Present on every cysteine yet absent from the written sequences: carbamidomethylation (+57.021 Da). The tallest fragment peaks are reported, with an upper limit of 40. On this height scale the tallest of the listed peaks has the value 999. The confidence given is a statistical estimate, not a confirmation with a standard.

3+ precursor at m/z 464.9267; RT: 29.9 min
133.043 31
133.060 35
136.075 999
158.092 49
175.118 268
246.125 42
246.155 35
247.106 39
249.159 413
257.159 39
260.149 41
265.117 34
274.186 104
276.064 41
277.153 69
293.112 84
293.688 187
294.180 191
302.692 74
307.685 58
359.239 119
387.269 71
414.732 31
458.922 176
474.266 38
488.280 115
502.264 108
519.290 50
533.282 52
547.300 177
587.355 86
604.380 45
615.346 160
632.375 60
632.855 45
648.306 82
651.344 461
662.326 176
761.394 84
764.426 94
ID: YELLFQPEVVR, likely, 65%; none of these, unlikely, 35%
Precursor neutral mass: 1391.758 Da
Annotated peaks:
175.12 y1
274.19 y2
615.35 y10²⁺
293.11 b2
158.09 y1-NH3
257.16 y2-NH3
265.12 a2
458.92 precursor-H2O³⁺
136.08 immonium Y

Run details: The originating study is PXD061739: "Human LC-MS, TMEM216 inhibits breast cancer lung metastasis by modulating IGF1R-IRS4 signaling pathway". Sample origin: Homo sapiens. Sample details: strain: 293FT; material: cells; genotype: Flag-TMEM216 expression; treatment: Flag pull-down, bait TMEM216; extract: anti-Flag affinity eluate, SDS-PAGE gel band. Protein digestion was performed with trypsin. Note that the data were acquired on Q Exactive with HCD fragmentation.